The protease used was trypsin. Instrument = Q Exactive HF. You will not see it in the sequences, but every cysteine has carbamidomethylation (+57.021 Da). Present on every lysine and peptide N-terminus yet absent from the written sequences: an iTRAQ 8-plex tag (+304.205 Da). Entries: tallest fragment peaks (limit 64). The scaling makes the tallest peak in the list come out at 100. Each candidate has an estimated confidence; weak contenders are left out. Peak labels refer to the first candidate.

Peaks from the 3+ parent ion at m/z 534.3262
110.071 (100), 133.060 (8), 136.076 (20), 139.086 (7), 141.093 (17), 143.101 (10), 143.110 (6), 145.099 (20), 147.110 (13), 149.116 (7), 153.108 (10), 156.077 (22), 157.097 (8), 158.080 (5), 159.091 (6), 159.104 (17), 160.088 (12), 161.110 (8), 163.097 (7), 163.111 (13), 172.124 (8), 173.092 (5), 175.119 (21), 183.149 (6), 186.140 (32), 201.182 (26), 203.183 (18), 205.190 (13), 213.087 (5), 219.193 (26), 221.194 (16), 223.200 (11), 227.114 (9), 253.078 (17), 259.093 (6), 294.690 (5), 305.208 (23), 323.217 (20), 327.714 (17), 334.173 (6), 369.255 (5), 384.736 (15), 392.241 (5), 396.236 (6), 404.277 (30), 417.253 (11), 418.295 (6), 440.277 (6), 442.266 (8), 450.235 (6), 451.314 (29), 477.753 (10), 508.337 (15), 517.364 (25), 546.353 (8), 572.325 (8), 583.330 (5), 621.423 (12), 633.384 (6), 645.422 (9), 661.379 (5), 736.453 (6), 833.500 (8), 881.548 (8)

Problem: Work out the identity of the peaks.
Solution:
451.314 y1 +K
508.337 y2 +G
621.423 y3 +L
736.453 y4 +N[+0.9840]
833.500 y5 +P
417.253 y5 2+
404.277 b1 +V
517.364 b2 +L
327.714 b3 2+ +H
384.736 b4 2+ +N
110.071 Imm-H

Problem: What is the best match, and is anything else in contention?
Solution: VLHNPN[+0.9840]LGK
P(correct): 0.99

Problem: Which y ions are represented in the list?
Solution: y1, y2, y3, y4 and y5.